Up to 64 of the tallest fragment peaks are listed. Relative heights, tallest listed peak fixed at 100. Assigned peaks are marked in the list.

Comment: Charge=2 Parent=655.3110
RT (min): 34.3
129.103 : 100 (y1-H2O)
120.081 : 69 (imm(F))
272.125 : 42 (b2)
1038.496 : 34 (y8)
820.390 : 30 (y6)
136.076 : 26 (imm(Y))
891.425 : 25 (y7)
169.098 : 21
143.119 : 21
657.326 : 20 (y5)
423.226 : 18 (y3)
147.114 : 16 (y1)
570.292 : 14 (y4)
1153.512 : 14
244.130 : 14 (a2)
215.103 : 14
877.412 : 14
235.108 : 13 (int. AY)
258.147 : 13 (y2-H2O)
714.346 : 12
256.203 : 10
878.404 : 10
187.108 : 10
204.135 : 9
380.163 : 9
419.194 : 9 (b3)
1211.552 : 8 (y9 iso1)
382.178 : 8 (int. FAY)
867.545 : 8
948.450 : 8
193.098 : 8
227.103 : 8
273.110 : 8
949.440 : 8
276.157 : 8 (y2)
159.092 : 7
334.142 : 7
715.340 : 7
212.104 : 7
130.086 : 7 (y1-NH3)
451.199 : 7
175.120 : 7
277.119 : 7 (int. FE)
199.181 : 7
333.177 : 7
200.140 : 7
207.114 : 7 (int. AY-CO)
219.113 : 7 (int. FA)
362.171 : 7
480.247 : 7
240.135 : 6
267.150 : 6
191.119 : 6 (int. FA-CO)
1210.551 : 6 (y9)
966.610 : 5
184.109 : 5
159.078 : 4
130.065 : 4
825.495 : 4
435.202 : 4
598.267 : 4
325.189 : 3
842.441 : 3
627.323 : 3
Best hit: VD(cam)FAYSFFEK, probability 50%; (cam)-VDFAYSFFEK, probability 25%
Positional isomers that this scan does not fully resolve.
Measured neutral mass: 1308.607 Da

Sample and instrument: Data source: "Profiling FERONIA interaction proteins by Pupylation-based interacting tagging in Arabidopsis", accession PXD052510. The sample was prepared from Arabidopsis thaliana. Conditions of this sample: strain: Col-0; extract: anti-FLAG immunoprecipitation of pupylated proteins. Peptides were generated by digestion with trypsin. Peptides were fragmented with HCD and the spectra were recorded on Orbitrap Fusion Lumos.